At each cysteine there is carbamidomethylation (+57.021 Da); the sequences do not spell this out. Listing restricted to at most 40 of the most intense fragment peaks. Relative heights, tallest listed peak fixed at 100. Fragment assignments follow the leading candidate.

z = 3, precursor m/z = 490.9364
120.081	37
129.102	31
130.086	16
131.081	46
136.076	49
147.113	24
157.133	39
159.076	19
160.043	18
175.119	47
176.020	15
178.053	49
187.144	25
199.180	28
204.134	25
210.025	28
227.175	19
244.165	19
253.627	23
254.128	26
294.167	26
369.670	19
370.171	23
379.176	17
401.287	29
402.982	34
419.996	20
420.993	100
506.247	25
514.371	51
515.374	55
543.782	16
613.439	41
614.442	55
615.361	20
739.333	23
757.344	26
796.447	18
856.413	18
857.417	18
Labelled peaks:
* 147.113 = y1 +K
* 204.134 = y2 +G
* 543.782 = y9^2
* 159.076 = b2 +SA
* 129.102 = y1-H2O
* 130.086 = y1-NH3
* 131.081 = a2
* 244.165 = a3
* 120.081 = immonium F
Call: SALLFQHEDLIGK
Match probability: 0.90
Molecular formula: C67H107N17O20; Calculated mass: 1469.7878 Da; Error: -0.3 ppm; Share of listed intensity explained: 19%; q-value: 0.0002; Taxon: Homo sapiens; Order not shown by the fragments: S1-A2, F5-I11
Apparently also in the isolation window: RHPDYSVVLLLR, 3+, precursor 489.95. Ions: y1 175.119, b2 294.167, y3 401.287, b4 506.247, y4 514.371, y5 613.439

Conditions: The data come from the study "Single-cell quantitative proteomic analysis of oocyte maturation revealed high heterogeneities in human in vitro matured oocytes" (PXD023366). Derived from Homo sapiens. Experimental condition: material: oocyte (single cell); time: metaphase II; treatment: in vitro maturation. The enzyme used for digestion was trypsin. The peptide ions were fragmented by HCD; the mass spectrometer was Q Exactive HF.